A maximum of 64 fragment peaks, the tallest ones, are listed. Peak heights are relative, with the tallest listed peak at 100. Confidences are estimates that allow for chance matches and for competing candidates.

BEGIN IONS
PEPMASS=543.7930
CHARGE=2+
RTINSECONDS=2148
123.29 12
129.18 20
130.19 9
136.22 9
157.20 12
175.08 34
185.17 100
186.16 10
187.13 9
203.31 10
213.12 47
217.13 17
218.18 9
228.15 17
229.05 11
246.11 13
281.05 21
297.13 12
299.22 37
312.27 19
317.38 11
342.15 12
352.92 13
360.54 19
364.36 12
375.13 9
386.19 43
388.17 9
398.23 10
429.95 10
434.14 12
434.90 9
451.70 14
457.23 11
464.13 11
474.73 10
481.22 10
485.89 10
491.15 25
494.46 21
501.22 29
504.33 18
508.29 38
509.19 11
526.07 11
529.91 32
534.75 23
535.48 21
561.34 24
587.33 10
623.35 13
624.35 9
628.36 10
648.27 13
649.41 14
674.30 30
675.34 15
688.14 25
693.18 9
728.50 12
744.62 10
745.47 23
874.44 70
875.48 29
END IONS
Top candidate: LVEAGLEEAR (prob. 99%)
Formula: C46H79N13O17 | Theoretical neutral mass: 1085.5717 Da | Mass error: -0.2 ppm | Bonds covered: 7 of 9 | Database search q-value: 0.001 | Source protein: ATP-dependent zinc metalloprotease FtsH (ftsH, A0A1S1P8X0) | Residues: 556-565 | Observed mass: 1085.571 Da | Order not fixed by the main ion series: L1-V2, G5-L6
Labelled peaks:
y1	175.08
a2	185.17
b2	213.12
y2-H2O	228.15
y2	246.11
b3	342.15
y3	375.13
y4	504.33
precursor-H2O(2+)	534.75
y6	674.30
y6 iso1	675.34
y7	745.47
y8	874.44
y8 iso1	875.48

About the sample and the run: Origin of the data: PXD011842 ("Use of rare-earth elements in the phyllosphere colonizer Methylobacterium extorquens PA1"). In terms of species, the sample is from Methylorubrum extorquens PA1. Conditions of this sample: strain: PA1; material: bacterial cells; setting: in planta (Arabidopsis thaliana phyllosphere). The digestion used trypsin. Precursors were fragmented using HCD; instrument: Orbitrap Fusion. MS2 resolution: low (0.5 m/z tolerance).